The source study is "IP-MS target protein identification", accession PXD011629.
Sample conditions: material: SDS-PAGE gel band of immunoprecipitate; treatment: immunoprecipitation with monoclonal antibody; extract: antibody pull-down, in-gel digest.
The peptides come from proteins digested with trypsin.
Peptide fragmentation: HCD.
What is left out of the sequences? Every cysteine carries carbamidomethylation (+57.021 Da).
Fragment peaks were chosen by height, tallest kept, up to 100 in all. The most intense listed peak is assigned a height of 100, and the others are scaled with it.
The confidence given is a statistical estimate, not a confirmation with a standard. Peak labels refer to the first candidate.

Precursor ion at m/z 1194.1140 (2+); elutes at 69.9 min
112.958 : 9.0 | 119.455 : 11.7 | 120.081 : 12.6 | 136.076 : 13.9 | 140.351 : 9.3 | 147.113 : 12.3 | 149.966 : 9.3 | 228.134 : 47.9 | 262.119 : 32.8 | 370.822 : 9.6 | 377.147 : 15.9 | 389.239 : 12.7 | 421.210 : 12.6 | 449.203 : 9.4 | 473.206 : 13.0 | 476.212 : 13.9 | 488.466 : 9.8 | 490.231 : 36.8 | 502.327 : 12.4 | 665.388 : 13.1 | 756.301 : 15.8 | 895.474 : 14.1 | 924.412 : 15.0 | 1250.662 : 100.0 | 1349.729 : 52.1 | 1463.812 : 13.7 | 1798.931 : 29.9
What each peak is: 147.113 = y1 +K; 389.239 = y3 +LE; 502.327 = y4 +L; 665.388 = y5 +Y; 895.474 = y7 +ET; 1250.662 = y11; 1349.729 = y12 +V; 228.134 = b2 +IN; 490.231 = b4 +FD; 473.206 = b4-NH3; 262.119 = int(NF); 377.147 = int(NFD); 120.081 = imm. F; 136.076 = imm. Y
Potential peptides:
1. INFDNTGYIVGANIETYLLEK (confidence 90%)
Mods: none
Formula: C109H167N25O35
Monoisotopic mass: 2386.2056 Da
Error: +3.3 ppm
Explained intensity: 70%
Protein's organism: Danio rerio
Neutral mass: 2386.213 Da
Order not shown by the fragments: I1-N2, F3-D4, N5-I9, G11-I14, E15-T16, L19-E20